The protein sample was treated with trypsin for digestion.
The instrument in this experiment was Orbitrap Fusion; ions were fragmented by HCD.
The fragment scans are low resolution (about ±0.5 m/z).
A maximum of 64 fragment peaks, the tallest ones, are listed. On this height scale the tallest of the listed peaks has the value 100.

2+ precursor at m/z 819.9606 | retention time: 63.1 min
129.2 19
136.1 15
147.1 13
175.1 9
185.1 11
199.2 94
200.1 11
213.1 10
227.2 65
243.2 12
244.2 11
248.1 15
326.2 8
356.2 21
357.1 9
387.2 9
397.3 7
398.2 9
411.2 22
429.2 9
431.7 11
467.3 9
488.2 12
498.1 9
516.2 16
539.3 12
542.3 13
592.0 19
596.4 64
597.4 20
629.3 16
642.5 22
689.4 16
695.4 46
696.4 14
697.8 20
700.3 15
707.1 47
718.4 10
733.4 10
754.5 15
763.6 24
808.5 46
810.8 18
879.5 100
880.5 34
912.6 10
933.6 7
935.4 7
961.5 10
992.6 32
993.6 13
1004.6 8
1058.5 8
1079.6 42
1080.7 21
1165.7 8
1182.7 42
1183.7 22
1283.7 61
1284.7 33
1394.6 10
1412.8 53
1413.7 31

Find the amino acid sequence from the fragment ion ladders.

The 2+ precursor ion, m/z 819.9606, has neutral mass 1637.907 Da.

y ladder as read from the C-terminus, with water plus a proton (19.018) as the base:
y1 147.1: +128.1 = K/Q
y2 248.1: +101.0 = T
y3 411.2: +163.1 = Y
y4 539.3: +128.1 = K/Q
y5 596.4: +57.1 = G
y6 695.4: +99.0 = V
y7 808.5: +113.1 = L/I
y8 879.5: +71.0 = A
y9 992.6: +113.1 = L/I
y10 1079.6: +87.0 = S
y11 1182.7: +103.1 = C
y12 1283.7: +101.0 = T
y13 1412.8: +129.1 = E
From the end of the y ladder to the whole peptide (MH+): 226.1 = tentatively E + P, or L/I + L/I, order unknown

b ladder (N-terminus first), start = proton (1.007):
b2 227.2: +226.2 = tentatively E + P, or L/I + L/I, order unknown
b3 356.2: +129.0 = E

That gives [gap 226.2]ETCSLALVG(K/Q)YT(K/Q); these steps do not settle the rest. L is written for L/I.

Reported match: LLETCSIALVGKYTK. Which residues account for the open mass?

LL accounts for the 226.2 gap (calc. 226.168).
Its calculated mass is 1637.906 Da, and the precursor gives 1637.907.

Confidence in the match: high
Annotation:
879.5	y8+
199.2	a2+
227.2	b2+
596.4	y5+
1283.7	y12+
1412.8	y13+
707.1	y13++
808.5	y7+
695.4	y6+
1182.7	y11+
1079.6	y10+
880.5	y8+ iso1
1284.7	y12+ iso1
992.6	y9+
1413.7	y13+ iso1
763.6	y14++
1183.7	y11+ iso1
642.5	y12++
411.2	y3+
356.2	b3+
1080.7	y10+ iso1
597.4	y5+ iso1
129.2	y1-H2O+
592.0	y11++
810.8	precursor-H2O++
629.3	b6-H2O+
136.1	immonium Y
248.1	y2+
696.4	y6+ iso1
542.3	b5-H2O+
993.6	y9+ iso1
147.1	y1+
539.3	y4+
429.2	a4+
1165.7	y11-NH3+